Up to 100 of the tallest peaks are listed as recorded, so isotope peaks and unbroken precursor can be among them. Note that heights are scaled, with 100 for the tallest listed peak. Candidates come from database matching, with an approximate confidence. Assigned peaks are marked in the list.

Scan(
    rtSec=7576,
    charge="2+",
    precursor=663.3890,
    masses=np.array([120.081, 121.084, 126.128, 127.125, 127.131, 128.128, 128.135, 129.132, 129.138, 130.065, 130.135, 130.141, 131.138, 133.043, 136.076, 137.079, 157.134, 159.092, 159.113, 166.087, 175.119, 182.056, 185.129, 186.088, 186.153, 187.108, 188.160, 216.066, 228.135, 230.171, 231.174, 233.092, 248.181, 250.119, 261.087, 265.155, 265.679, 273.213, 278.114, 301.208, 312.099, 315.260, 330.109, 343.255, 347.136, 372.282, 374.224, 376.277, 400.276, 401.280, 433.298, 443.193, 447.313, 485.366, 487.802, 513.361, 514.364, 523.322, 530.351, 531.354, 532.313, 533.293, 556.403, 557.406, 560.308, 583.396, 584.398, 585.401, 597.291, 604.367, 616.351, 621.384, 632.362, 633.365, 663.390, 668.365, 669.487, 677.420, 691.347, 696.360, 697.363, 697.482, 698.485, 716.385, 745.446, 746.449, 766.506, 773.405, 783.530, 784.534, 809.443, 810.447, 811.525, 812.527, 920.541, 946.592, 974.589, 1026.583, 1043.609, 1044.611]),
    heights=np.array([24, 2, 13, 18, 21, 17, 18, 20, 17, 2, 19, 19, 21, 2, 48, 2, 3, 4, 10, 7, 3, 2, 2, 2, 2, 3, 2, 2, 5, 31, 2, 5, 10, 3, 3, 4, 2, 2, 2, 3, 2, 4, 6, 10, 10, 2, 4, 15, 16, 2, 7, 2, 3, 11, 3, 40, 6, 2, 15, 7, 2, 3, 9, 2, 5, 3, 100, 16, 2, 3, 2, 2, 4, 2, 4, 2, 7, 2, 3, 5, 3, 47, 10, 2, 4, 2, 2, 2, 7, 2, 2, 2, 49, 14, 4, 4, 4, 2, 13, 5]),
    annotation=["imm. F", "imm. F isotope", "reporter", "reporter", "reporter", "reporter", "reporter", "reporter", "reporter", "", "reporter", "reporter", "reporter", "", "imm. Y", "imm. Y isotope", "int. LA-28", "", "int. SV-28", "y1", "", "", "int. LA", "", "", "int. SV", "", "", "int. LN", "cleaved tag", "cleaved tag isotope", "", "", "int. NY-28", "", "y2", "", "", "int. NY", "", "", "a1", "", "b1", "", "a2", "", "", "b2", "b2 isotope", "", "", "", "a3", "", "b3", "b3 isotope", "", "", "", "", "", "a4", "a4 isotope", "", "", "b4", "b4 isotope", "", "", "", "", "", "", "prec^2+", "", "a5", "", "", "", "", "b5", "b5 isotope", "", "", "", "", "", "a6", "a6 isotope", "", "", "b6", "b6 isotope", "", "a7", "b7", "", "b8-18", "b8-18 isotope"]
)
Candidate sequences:
- [TMT6plex]-LGLALNYSVF: 0.99
Calculated mass: 1324.7594 Da; Precursor mass error: +3.1 ppm; Share of listed intensity explained: 80%; Cleavages seen: 9 of 9; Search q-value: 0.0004; Protein's organism: Mus musculus; Order not shown by the fragments: none

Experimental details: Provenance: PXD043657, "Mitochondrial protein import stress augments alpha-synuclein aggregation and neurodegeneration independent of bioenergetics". Species sampled: Mus musculus. Sample conditions: material: spinal cord, Triton X-100 insoluble fraction; extract: 0.5% Triton X-100 insoluble fraction. Protease: trypsin. Data were collected on Orbitrap Fusion Lumos.